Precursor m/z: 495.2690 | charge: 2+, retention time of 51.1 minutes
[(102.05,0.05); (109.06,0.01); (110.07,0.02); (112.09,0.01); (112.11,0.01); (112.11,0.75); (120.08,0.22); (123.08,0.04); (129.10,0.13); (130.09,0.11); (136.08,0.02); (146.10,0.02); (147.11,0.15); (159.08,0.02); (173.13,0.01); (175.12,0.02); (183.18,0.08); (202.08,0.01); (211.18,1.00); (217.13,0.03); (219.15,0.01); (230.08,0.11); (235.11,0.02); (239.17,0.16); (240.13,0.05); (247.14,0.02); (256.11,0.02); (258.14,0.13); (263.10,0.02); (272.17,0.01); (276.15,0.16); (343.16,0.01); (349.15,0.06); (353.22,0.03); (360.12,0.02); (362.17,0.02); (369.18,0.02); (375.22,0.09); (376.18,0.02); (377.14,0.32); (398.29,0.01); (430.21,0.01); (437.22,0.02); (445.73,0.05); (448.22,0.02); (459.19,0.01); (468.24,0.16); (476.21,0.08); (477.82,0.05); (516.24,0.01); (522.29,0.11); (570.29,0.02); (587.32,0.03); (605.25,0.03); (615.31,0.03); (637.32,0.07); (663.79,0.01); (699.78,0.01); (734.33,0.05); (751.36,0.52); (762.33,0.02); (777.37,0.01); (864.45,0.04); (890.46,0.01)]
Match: [Delta:H(2)C(2)]-VINDFVEK
Match confidence: moderate, 80%
Also possible: none of these [very low, 20%]
Precursor neutral mass: 988.523 Da
Fragment assignments: 147.11 y1 | 276.15 y2 | 375.22 y3 | 522.29 y4 | 637.32 y5 | 751.36 y6 | 376.18 y6(2+) | 864.45 y7 | 239.17 b2 | 353.22 b3 | 468.24 b4 | 615.31 b5 | 129.10 y1-18 | 130.09 y1-17 | 258.14 y2-18 | 734.33 y6-17 | 211.18 a2 | 587.32 a5 | 202.08 internal ND-28 | 219.15 internal FV-28 | 230.08 internal ND | 235.11 internal DF-28 | 247.14 internal FV | 263.10 internal DF | 343.16 internal IND | 362.17 internal DFV | 377.14 internal NDF | 476.21 internal NDFV | 102.05 imm. E | 120.08 imm. F

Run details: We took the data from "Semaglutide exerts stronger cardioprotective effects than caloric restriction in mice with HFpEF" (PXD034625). Organism of origin: Mus musculus. Experimental condition: material: blood plasma. Digestion: trypsin. Fragmentation technique: HCD.